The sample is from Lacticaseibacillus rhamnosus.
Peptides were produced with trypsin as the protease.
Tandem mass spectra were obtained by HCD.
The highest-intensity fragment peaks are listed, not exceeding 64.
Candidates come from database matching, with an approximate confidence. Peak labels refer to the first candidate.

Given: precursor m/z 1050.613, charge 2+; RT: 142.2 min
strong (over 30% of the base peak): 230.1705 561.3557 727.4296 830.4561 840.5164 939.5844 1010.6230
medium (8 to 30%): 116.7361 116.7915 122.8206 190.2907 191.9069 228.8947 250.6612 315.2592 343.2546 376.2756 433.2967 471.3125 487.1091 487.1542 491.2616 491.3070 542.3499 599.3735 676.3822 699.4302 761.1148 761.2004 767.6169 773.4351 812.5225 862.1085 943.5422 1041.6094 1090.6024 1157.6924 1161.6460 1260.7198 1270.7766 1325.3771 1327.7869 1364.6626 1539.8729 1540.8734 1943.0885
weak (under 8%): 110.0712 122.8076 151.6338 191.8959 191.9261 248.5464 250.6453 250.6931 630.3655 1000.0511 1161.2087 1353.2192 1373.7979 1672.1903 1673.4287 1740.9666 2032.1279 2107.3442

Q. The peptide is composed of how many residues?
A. 17 residues long.

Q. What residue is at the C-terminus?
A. Lysine, K.

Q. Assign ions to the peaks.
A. y(1) at 376.2756, y(2) at 433.2967, y(4) at 561.3557, y(5) at 676.3822, y(6) at 773.4351, y(7) at 830.4561, y(8) at 943.5422, y(9) at 1090.6024, y(10) at 1161.6460, y(11) at 1260.7198, y(12) at 1373.7979, b(1) at 343.2546, b(2) at 471.3125, b(3) at 542.3499, b(4) at 599.3735, b(5) at 727.4296, b(6) at 840.5164, b(7) at 939.5844, b(8) at 1010.6230, b(9) at 1157.6924, b(10) at 1270.7766, b(11) at 1327.7869, b(13) at 1539.8729, a(1) at 315.2592, a(5) at 699.4302, a(6) at 812.5225, p-H2O(2+) at 1041.6094, tag ion at 230.1705, b(13) isotope at 1540.8734

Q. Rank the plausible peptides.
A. {"[TMT6plex]-IQAGQLVAFLGPN[Deamidated]GAGK[TMT6plex]": "very high"}

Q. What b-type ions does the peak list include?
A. b1, b2, b3, b4, b5, b6, b7, b8, b9, b10, b11 and b13.

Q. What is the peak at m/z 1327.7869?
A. Assignment for m/z 1327.7869: b(11), i.e. the first 11 residues (IQAGQLVAFLG), charge 1+.

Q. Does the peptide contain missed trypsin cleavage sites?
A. No missed cleavages.

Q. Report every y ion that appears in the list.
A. y1, y2, y4, y5, y6, y7, y8, y9, y10, y11 and y12.